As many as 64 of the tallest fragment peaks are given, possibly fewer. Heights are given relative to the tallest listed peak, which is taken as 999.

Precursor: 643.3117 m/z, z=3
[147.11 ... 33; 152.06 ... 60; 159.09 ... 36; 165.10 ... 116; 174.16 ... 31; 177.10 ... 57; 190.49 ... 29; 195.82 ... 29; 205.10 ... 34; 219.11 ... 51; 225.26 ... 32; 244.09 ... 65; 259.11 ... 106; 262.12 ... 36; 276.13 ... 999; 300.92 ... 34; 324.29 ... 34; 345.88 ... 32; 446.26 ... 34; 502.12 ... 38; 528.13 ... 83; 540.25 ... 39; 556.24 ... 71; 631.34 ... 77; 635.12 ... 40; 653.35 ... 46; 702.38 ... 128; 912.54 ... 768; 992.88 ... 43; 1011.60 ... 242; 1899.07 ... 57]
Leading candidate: GFGFVAFADQDAAGQAVEK (confidence 0.90)
Modified residues: none
Molecular formula: C87H126N22O28
Theoretical neutral mass: 1926.9112 Da
Matched intensity: 11%
Species: Caenorhabditis elegans
Observed mass: 1926.913 Da
Order taken from the database: G1-F2, F4-A12, G14-Q15, A16-E18
Marked peaks: 147.11 = y1 | 177.10 = a2 | 205.10 = b2 | 262.12 = b3 | 446.26 = y4 | 631.34 = y6 | 702.38 = y7

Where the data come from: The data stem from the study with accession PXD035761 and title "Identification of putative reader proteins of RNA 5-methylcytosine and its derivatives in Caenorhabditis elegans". Derived from Caenorhabditis elegans. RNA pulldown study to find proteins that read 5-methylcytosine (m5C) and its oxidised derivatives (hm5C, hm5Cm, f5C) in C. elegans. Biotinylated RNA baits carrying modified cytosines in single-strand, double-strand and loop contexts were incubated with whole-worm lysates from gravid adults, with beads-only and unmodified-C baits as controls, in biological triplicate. The sample: material: whole worm lysate, RNA bait pulldown; time: gravid adult; medium: NGM plates with E. coli HB101. Protease used: trypsin. Data were collected on Q Exactive. Note that fragments of known charge are reported as if singly charged.